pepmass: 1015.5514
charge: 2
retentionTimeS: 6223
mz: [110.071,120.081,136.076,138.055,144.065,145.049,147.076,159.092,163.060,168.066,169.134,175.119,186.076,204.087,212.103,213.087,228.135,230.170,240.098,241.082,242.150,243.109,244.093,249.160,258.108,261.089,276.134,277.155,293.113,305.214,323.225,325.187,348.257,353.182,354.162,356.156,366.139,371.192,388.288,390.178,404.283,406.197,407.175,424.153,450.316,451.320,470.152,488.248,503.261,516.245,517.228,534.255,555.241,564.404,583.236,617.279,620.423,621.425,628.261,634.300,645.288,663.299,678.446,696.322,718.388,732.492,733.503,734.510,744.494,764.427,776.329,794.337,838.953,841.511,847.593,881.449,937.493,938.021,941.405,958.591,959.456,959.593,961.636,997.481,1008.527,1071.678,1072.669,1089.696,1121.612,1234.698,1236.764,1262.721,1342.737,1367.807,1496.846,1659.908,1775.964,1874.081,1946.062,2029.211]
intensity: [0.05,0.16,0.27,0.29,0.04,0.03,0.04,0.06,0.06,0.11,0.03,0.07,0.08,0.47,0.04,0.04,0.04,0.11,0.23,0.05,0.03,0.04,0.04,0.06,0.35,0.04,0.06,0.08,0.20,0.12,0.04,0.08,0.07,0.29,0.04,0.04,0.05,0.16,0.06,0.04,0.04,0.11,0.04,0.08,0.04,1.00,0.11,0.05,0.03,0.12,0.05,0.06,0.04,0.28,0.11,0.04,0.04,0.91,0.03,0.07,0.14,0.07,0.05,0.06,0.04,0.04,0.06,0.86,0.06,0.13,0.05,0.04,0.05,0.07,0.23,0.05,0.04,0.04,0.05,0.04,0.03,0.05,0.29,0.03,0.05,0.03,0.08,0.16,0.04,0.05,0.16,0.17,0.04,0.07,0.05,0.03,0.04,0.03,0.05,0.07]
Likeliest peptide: EQLYEMFQNILGIK[TMTpro]
Posterior probability: 99%
Modifications: a TMTpro tag on K14 | Precursor mass error: +0.2 ppm | Intensity explained: 65% | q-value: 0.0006 | Source protein: Calcium-dependent secretion activator 1 (Cadps, Q62717) | Taxon: Rattus norvegicus | Order taken from the database: E1-Q2
Marked peaks:
- y1, 451.320
- y3, 621.425
- y4, 734.510
- b2, 258.108
- b3-H2O, 353.182
- y6, 961.636
- y2, 564.404
- imm. Y, 136.076
- b2-H2O, 240.098
- y5, 847.593
- internal YE, 293.113
- imm. F, 120.081
- y7, 1089.696
- b3, 371.192
- y8, 1236.764
- b5-H2O, 645.288
- tag ion, 305.214
- b4-H2O, 516.245
- internal LYE, 406.197
- y7-NH3, 1072.669
- internal LY, 277.155
- internal YEM, 424.153
- y9, 1367.807
- b5, 663.299
- internal FQ, 276.134
- b4, 534.255
- internal LY-CO, 249.160
- b2-NH3, 241.082
- b4-NH3, 517.228
- y10, 1496.846
- b6-H2O, 776.329
- b7, 941.405
- internal EM, 261.089
- internal QN, 243.109
- internal MFQ, 407.175
- b6, 794.337
- internal FQN, 390.178
- internal NI, 228.135
- b3-NH3, 354.162
- internal QL, 242.150
- internal FQNI, 503.261
- y11, 1659.908

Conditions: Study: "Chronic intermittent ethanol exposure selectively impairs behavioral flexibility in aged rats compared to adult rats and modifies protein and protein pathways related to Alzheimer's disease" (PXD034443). The sample comes from Rattus norvegicus. Experimental condition: material: hippocampus; time: young adult (8 weeks old at start); tmt mix: ethanol gavage and water gavage rats; fraction: 13. Protein cleavage by trypsin. The instrument was Q Exactive HF.